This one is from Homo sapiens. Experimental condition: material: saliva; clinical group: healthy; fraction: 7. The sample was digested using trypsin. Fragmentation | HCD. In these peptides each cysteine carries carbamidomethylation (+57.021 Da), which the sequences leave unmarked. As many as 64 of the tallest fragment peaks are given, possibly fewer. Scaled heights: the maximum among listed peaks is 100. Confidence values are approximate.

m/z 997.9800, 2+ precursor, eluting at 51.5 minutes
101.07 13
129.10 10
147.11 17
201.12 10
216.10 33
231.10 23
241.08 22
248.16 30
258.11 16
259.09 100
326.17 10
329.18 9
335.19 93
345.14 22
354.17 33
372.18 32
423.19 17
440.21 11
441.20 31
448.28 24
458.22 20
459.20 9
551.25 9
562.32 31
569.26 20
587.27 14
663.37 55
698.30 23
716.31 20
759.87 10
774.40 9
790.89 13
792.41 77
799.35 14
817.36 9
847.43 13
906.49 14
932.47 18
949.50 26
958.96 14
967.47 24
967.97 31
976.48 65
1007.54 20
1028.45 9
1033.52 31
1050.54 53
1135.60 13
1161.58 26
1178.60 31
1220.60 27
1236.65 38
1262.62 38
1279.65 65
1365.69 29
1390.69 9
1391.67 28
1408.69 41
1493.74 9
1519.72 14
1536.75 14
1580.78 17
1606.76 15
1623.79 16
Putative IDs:
1. EELSQETQTR[Deamidated]ETNLSTK	99%
Modifications: citrullination on R10
Formula: C80H135N23O36
Monoisotopic mass: 1993.9440 Da
Mass error: +0.7 ppm
Explained intensity: 77%
Taxon: Homo sapiens
Stretches of unproven order: none
Peaks accounted for: 147.11 = y1, 248.16 = y2, 335.19 = y3, 448.28 = y4, 562.32 = y5, 663.37 = y6, 792.41 = y7, 949.50 = y8, 1050.54 = y9, 1178.60 = y10, 1279.65 = y11, 1408.69 = y12, 1536.75 = y13, 1623.79 = y14, 259.09 = b2, 372.18 = b3, 459.20 = b4, 587.27 = b5, 716.31 = b6, 817.36 = b7, 129.10 = y1-H2O, 774.40 = y7-H2O, 932.47 = y8-NH3, 1033.52 = y9-NH3, 1161.58 = y10-NH3, 1262.62 = y11-NH3, 1390.69 = y12-H2O, 1391.67 = y12-NH3, 1519.72 = y13-NH3, 759.87 = y13-H2O^2, 1606.76 = y14-NH3, 241.08 = b2-H2O, 354.17 = b3-H2O, 441.20 = b4-H2O, 569.26 = b5-H2O, 698.30 = b6-H2O, 799.35 = b7-H2O, 1028.45 = b9-H2O, 231.10 = a2, 201.12 = int LS, 216.10 = int SQ, 258.11 = int QE, 329.18 = int LSQ, 345.14 = int SQE, 458.22 = int ELSQ, 101.07 = immonium Q